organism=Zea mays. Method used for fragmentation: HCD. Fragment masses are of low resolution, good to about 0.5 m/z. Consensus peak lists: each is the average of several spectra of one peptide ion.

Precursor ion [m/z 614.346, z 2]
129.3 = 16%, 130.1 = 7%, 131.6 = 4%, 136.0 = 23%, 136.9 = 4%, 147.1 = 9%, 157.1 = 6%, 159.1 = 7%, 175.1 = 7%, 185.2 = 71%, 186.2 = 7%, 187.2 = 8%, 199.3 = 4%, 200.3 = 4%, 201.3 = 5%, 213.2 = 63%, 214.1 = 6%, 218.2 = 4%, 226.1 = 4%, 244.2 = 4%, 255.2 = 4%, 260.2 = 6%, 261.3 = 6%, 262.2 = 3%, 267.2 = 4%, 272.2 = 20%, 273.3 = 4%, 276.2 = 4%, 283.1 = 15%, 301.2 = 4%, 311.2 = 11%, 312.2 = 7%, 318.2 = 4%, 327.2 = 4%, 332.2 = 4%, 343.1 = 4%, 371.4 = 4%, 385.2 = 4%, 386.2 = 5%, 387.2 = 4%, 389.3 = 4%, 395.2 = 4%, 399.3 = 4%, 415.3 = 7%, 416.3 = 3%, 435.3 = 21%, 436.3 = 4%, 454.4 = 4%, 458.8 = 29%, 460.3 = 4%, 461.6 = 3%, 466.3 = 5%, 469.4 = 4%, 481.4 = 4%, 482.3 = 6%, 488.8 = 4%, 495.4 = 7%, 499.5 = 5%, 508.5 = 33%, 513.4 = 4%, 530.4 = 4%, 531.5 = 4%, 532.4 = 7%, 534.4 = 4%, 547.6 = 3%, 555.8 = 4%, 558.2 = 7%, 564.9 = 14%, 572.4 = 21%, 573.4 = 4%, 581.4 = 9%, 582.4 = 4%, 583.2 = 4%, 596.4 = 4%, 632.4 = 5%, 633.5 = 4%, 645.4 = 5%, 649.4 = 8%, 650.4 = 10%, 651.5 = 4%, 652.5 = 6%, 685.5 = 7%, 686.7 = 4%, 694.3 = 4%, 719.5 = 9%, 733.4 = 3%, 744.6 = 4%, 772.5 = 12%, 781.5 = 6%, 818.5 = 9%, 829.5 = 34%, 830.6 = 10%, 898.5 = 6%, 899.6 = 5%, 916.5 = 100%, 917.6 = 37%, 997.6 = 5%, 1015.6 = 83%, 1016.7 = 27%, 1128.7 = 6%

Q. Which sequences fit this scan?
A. VLVSGSIHYPR (very strong)

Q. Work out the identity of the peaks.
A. Imm-Y (136.0); y1-18 (157.1); y1 (175.1); a2 (185.2); b2 (213.2); y2-17 (255.2); y2 (272.2); a4 (371.4); b4 (399.3); y3 (435.3); y3+i (436.3); y8^2 (458.8); y9^2 (508.5); y10^2 (564.9); y4 (572.4); y4+i (573.4); y5 (685.5); y6 (772.5); y7 (829.5); y7+i (830.6); y8-18 (898.5); y8 (916.5); y8+i (917.6); y9-18 (997.6); y9 (1015.6); y9+i (1016.7); y10 (1128.7)

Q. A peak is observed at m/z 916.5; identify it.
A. m/z 916.5 represents y8, namely the last 8 residues (SGSIHYPR), charge 1+.

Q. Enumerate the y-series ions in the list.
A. y1, y2, y3, y4, y5, y6, y7, y8, y9 and y10.